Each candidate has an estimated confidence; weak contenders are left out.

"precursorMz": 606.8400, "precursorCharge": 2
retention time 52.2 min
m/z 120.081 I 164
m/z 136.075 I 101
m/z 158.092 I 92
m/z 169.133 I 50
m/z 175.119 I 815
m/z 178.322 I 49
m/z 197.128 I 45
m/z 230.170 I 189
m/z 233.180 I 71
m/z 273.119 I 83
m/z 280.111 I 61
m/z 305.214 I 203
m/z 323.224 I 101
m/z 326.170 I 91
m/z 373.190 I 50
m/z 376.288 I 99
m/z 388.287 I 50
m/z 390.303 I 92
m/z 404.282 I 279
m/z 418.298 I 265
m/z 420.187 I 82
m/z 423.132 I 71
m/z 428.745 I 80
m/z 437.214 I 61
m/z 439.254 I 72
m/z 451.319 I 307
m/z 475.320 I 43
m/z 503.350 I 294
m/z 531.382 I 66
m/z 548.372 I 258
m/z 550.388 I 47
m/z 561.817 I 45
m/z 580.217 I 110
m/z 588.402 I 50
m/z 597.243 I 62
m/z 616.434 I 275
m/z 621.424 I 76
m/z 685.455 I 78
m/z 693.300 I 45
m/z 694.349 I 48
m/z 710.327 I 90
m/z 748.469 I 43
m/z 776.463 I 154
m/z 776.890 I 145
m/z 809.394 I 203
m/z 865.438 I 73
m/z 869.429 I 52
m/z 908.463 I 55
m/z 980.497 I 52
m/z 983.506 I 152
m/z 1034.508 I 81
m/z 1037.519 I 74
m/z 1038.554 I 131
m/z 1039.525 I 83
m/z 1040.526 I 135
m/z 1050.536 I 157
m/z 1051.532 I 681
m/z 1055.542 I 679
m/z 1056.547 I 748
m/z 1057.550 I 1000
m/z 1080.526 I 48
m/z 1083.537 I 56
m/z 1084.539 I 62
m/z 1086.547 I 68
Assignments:
175.12,y1
437.21,y3
597.24,y4
710.33,y5
809.39,y6
404.28,b1
503.35,b2
616.43,b3
776.46,b4
1038.55,b6
158.09,y1-NH3
273.12,y2-NH3
420.19,y3-NH3
580.22,y4-NH3
693.30,y5-NH3
376.29,a1
748.47,a4
373.19,int. VLC(+57.02)
423.13,int. C(+57.02)FD
120.08,F immonium
305.21,cleaved tag
Leading candidate: (+304.21)-VVLC(+57.02)FDR, probability 0.99
PTMs: a TMTpro tag on the N-terminus and carbamidomethylation on C4
Formula: C48[13C]7H90N12[15N]2O14S
Calculated monoisotopic mass: 1211.6657 Da
Precursor error: -0.2 ppm
Intensity explained: 34%
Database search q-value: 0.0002
Protein: Lysine-specific histone demethylase 1A (KDM1A, O60341)
Species: Homo sapiens
Observed mass: 1211.665 Da

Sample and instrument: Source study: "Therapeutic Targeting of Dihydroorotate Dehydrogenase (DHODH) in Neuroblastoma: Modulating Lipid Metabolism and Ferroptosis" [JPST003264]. This sample is of Homo sapiens origin. Cells lysed in SDC/SLS phase-transfer buffer, reduced, alkylated, Lys-C/trypsin digested, TMTpro 18-plex labelled, pooled, high-pH reversed-phase fractionated into 8 fractions; nano-LC C18 50 min gradient, Orbitrap Fusion Lumos DDA HCD MS2. Sample details: strain: SK-N-BE(2)C; material: cells; medium: DMEM with 10% fetal bovine serum; mixed conditions: Regorafenib vs DMSO vehicle, DHODH shRNA knockdown vs LacZ control; fraction: fraction 7. The digest was prepared with trypsin. MS/MS on Orbitrap Fusion Lumos, fragmentation by HCD.